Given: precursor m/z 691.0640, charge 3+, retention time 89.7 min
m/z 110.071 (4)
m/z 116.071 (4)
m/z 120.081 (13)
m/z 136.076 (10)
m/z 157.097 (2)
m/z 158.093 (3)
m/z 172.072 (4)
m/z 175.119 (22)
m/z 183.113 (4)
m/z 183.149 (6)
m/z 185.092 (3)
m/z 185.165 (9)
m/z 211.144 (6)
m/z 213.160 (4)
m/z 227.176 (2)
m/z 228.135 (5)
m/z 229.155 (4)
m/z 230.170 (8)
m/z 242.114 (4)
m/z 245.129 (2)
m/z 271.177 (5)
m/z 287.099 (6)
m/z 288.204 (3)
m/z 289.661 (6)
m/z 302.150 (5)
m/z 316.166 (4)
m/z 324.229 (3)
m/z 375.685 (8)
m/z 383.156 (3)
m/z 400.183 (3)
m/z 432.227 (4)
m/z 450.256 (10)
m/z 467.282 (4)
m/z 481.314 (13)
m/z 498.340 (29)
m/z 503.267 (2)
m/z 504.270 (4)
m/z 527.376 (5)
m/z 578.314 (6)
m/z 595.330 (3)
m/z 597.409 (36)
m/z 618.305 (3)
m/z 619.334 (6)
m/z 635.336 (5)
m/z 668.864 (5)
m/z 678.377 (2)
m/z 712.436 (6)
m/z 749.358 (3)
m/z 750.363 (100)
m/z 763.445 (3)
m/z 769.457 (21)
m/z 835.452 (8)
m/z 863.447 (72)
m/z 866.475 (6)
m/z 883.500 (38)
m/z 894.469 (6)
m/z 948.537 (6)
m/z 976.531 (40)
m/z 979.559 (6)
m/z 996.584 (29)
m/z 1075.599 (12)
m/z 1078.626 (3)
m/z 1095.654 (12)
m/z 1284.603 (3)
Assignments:
- y(1) +R, 175.119
- y(2) +L, 288.204
- y(4) +PL, 498.340
- y(5) +V, 597.409
- y(6) +D, 712.436
- y(7) +G, 769.457
- y(8) +N, 883.500
- y(9) +L, 996.584
- y(10) +V, 1095.654
- b(2) +(+229.16)-GY, 450.256
- b(3) +Q, 578.314
- b(4) +G, 635.336
- b(5) +D, 750.363
- b(6) +L, 863.447
- b(7) +L, 976.531
- b(8) +V, 1075.599
- y(1)-NH3, 158.093
- y(2)-NH3, 271.177
- y(4)-NH3, 481.314
- y(8)-NH3, 866.475
- y(9)-NH3, 979.559
- y(10)-NH3, 1078.626
- b(4)-NH3, 618.305
- a(6), 835.452
- a(7), 948.537
- int(NG), 172.072
- int(PL-CO), 183.149
- int(LV-CO), 185.165
- int(PL), 211.144
- int(LV), 213.160
- int(LL), 227.176
- int(LN), 228.135
- int(NGD), 287.099
- int(PLL), 324.229
- int(LNGD), 400.183
- immonium Y, 136.076
- tag ion, 230.170
Best hit: (+229.16)-GYQGDLLVLNGDVPLLR
Reliability: 0.99
Formula: C91[13C]4H156N23[15N]O27
Precursor mass error: +1.2 ppm
Explained intensity: 83%
Bond coverage: 14 of 16
From protein: Bifunctional protein GlmU (glmU, Q31RJ9)
Protein's organism: Synechococcus elongatus
Neutral mass: 2070.170 Da
Stretches of unproven order: G1-Y2, P14-L15

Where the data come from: Sample origin: Synechococcus elongatus PCC 7942 = FACHB-805. The study asks how the circadian clock controls glycogen metabolism in the cyanobacterium Synechococcus elongatus PCC 7942, focusing on rhythmic condensation of glycogen synthase GlgA. Cells collected at dawn and dusk were separated into insoluble pellet and soluble supernatant fractions, and their proteomes were compared by TMT-labelled quantitative proteomics. Recorded for this sample: strain: PCC 7942; time: dawn; extract: soluble supernatant fraction. Digestion: trypsin. Acquisition details: instrument Orbitrap Fusion Lumos, fragmentation HCD.